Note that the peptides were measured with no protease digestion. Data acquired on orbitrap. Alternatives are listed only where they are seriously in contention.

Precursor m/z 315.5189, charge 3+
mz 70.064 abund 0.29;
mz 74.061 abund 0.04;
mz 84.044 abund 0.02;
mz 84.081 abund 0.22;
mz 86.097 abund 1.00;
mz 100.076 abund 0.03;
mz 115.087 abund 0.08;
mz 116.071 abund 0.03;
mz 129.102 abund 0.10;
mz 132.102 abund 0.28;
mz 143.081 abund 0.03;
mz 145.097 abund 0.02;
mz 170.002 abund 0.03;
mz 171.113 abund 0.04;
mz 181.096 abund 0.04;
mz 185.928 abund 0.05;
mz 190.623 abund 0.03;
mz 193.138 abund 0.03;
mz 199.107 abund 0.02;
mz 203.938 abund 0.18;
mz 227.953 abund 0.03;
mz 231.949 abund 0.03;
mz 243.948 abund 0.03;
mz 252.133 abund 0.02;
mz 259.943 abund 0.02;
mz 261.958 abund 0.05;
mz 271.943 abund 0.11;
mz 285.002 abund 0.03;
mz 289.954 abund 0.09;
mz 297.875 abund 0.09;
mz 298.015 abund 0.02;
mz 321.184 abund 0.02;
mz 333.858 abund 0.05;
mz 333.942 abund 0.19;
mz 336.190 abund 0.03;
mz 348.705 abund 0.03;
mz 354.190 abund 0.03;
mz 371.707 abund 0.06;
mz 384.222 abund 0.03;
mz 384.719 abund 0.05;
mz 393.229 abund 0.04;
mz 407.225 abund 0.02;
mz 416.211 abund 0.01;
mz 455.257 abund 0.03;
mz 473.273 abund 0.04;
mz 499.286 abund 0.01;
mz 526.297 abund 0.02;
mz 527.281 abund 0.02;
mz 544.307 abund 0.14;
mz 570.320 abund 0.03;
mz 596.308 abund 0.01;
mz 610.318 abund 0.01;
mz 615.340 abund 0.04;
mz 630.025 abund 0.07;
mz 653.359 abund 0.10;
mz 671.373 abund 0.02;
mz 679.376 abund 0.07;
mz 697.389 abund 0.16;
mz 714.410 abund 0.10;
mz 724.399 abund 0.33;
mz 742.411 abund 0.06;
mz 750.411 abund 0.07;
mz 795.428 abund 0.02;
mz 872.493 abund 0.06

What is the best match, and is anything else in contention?
* KTKDPTAAL (almost certain, 99%)

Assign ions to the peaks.
70.064 [immonium P], 74.061 [immonium T], 84.081 [immonium K-17], 86.097 [immonium L/I], 115.087 [internal AA-28], 132.102 [y1], 143.081 [internal AA], 171.113 [b3-17^2+], 181.096 [internal PT-18], 199.107 [internal PT], 336.190 [b6^2+], 371.707 [b7^2+], 407.225 [b8^2+], 455.257 [b4-18], 473.273 [b4], 570.320 [b5], 653.359 [b6-18], 671.373 [b6], 697.389 [y7-18], 714.410 [a7], 724.399 [b7-18], 742.411 [b7], 795.428 [b8-18]

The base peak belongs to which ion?
Assignment for m/z 86.097: immonium L/I, i.e. the immonium ion of leucine or isoleucine.

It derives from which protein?
Pseudouridylate synthase 7 homolog (PUS7, Q96PZ0), residues 427 to 435.